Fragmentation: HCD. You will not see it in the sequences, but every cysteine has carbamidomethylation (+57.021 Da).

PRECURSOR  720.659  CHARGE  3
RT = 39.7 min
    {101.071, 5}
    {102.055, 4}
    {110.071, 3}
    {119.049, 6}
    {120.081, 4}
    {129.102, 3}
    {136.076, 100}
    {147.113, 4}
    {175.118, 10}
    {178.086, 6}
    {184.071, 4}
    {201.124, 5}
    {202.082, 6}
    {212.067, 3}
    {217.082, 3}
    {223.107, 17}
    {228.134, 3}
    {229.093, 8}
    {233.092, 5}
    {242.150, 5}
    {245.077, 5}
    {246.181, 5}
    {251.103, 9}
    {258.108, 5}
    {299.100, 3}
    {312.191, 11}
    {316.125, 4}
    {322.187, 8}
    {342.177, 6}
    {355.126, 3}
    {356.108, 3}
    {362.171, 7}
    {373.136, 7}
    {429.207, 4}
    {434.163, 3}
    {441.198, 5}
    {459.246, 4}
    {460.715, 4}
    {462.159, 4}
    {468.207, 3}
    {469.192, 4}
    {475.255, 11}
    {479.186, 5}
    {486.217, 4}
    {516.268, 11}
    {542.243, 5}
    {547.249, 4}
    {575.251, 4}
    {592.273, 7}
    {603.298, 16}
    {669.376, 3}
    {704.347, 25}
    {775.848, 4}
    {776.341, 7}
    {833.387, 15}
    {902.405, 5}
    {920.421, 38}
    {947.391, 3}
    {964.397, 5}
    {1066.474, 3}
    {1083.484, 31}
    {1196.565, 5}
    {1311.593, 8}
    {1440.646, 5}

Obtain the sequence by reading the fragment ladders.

Neutral precursor mass: 2158.955 Da, from m/z 720.659 at charge 3+.

For the y series, read from the C-terminus and start from water plus a proton (19.018):
y1 175.118: +156.100 = R
y2 322.187: +147.069 = F
y3 459.246: +137.059 = H
y4 516.268: +57.022 = G
y5 603.298: +87.030 = S
y6 704.347: +101.049 = T
y7 833.387: +129.040 = E
y8 920.421: +87.034 = S
y9 1083.484: +163.063 = Y
y10 1196.565: +113.081 = L/I
y11 1311.593: +115.028 = D
y12 1440.646: +129.053 = E
Gap between the last y ion and the whole peptide (MH+): 719.32 = an unassigned stretch

We read the b series from the N-terminus, starting from a proton (1.007):
b2 251.103: +250.096 = a gap (could be S + Y, in either order)
b4 479.186: +228.083 = a gap (could be M + P, or N + N, in either order)
b5 592.273: +113.087 = L/I
b ion 964.397: +372.124 = an unassigned stretch

From b 592.273, y 1440.646 and the neutral mass: 128.05 = Q

These singly charged ions give only part of the sequence: [250.096][228.083]LQEDLYSETSGHFR. Leu and Ile weigh the same, so both are written L.

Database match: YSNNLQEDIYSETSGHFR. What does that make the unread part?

250.096 Da is YS, whose residues add up to 250.095.
228.083 Da is NN, whose residues add up to 228.086.
Whole peptide: calculated 2158.956 Da, measured 2158.955.

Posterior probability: 99%
Fragment annotation: 101.071 Q immonium; 102.055 E immonium; 110.071 H immonium; 120.081 F immonium; 136.076 Y immonium; 175.118 y1; 184.071 internal SN-H2O; 202.082 internal SN; 217.082 internal SE; 223.107 a2; 228.134 internal NL; 229.093 internal NN; 233.092 b2-H2O; 242.150 internal LQ; 245.077 internal ED; 251.103 b2; 258.108 internal QE; 316.125 internal SNN; 322.187 y2; 342.177 internal NNL; 355.126 internal QED-H2O; 373.136 internal QED; 429.207 internal SNNL; 459.246 y3; 460.715 y8²⁺; 462.159 b4-NH3; 479.186 b4; 486.217 internal LQED; 516.268 y4; 542.243 y9²⁺; 575.251 b5-NH3; 592.273 b5; 603.298 y5; 704.347 y6; 775.848 y13-H2O²⁺; 776.341 y13-NH3²⁺; 833.387 y7; 902.405 y8-H2O; 920.421 y8; 964.397 b8; 1083.484 y9; 1196.565 y10; 1311.593 y11; 1440.646 y12